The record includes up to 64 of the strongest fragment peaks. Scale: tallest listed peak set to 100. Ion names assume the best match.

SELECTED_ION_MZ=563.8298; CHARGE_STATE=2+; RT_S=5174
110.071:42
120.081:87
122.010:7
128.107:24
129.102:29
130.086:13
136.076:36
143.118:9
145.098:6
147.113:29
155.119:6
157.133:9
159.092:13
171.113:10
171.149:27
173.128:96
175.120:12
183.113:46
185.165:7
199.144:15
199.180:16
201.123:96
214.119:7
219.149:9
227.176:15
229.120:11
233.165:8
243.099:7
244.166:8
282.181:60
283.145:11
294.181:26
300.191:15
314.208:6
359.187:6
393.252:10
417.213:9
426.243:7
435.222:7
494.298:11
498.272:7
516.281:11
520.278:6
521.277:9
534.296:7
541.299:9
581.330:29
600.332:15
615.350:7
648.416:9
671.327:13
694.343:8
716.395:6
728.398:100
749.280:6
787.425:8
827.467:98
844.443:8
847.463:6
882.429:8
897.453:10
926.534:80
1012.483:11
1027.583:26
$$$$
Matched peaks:
147.113: y1
294.181: y2
393.252: y3
494.298: y4
581.330: y5
728.398: y6
827.467: y7
926.534: y8
1027.583: y9
201.123: b2
300.191: b3
129.102: y1-H2O
130.086: y1-NH3
183.113: b2-H2O
282.181: b3-H2O
615.350: b6-H2O
716.395: b7-H2O
173.128: a2
171.149: internal-VV-CO
199.144: internal-VV
435.222: internal-VFST
120.081: imm F
Proposed peptides:
#1 VTVVFSTVFK (confidence 99%)
Modifications: none | Chemical formula: C55H87N11O14 | Error: +1.5 ppm | Intensity explained: 67% | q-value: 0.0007

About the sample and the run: Species: Rattus norvegicus. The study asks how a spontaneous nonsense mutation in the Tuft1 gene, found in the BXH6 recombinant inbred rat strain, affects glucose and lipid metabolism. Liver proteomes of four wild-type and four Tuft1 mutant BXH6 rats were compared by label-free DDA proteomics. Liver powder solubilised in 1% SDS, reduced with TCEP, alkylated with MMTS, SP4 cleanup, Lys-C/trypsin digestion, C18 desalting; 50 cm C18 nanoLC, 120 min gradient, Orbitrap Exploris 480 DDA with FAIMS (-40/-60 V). Conditions of this sample: strain: BXH6 recombinant inbred; material: liver; genotype: Tuft1 nonsense mutant. The peptides come from proteins digested with trypsin. Precursors were fragmented using HCD; instrument: Orbitrap Exploris 480.